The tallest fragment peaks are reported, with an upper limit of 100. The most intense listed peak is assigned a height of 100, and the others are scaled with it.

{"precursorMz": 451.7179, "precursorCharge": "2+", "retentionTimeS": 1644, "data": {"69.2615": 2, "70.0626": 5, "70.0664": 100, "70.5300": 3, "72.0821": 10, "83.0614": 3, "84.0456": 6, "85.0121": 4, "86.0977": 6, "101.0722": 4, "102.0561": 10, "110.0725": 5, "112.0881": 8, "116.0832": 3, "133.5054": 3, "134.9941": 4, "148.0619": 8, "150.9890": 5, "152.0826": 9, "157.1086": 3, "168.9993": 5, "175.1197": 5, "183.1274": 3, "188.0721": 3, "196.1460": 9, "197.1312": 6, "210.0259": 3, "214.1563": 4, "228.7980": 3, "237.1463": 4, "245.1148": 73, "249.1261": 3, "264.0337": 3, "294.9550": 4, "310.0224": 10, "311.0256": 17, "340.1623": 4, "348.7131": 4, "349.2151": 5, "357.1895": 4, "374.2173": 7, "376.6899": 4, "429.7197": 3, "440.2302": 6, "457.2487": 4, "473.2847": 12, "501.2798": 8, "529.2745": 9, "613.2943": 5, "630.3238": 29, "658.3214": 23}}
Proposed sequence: none found
Observed mass: 901.421 Da

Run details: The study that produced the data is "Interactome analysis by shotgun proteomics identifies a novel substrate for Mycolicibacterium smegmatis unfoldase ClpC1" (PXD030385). Organism: Mycolicibacterium smegmatis MC2 155. Conditions of this sample: strain: MC2155; treatment: anti-FLAG co-immunoprecipitation. Digestion: trypsin. These spectra were measured on Q Exactive.